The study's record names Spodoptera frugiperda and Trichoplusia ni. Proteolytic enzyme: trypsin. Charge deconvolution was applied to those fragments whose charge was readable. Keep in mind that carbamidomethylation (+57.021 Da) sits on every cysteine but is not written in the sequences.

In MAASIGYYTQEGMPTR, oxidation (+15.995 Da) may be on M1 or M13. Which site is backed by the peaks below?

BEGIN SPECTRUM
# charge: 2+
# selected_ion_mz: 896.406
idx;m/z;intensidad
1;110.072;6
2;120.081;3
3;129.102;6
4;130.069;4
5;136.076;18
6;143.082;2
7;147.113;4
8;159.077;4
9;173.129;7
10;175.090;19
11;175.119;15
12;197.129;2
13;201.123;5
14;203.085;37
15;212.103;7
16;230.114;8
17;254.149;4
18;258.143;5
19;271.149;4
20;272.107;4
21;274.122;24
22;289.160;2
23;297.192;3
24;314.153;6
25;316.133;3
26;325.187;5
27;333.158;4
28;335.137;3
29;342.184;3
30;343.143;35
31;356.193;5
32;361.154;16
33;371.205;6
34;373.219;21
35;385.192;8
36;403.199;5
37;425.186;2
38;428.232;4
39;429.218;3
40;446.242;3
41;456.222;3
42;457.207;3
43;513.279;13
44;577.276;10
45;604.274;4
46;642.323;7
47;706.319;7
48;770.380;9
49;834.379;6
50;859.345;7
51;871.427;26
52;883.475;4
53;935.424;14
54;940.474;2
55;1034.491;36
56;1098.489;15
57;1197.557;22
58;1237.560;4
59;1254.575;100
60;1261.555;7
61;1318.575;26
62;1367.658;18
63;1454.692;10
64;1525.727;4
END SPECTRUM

The position is M13, as in MAASIGYYTQEGM(+15.99)PTR. The evidence from b(2) at 203.085, b(3) at 274.122 and y(11) at 1318.575 fits M13 and not M1.

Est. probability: 0.99
Peak labels: 136.08 [imm Y], 143.08 [int AA], 159.08 [int AS], 173.13 [int SI-CO], 175.09 [a(2)], 175.12 [y(1)], 201.12 [int SI], 203.09 [b(2)], 212.10 [int TQ-H2O], 230.11 [int TQ], 258.14 [int SIG], 274.12 [b(3)], 333.16 [a(4)], 343.14 [b(4)-H2O], 356.19 [y(3)-NH3], 361.15 [b(4)], 373.22 [y(3)], 513.28 [y(5)-CH4SO], 577.28 [y(5)], 642.32 [y(6)-CH4SO], 706.32 [y(6)], 770.38 [y(7)-CH4SO], 834.38 [y(7)], 871.43 [y(8)-CH4SO], 935.42 [y(8)], 1034.49 [y(9)-CH4SO], 1098.49 [y(9)], 1197.56 [y(10)-CH4SO], 1254.58 [y(11)-CH4SO], 1261.56 [y(10)], 1318.58 [y(11)], 1367.66 [y(12)-CH4SO], 1454.69 [y(13)-CH4SO], 1525.73 [y(14)-CH4SO]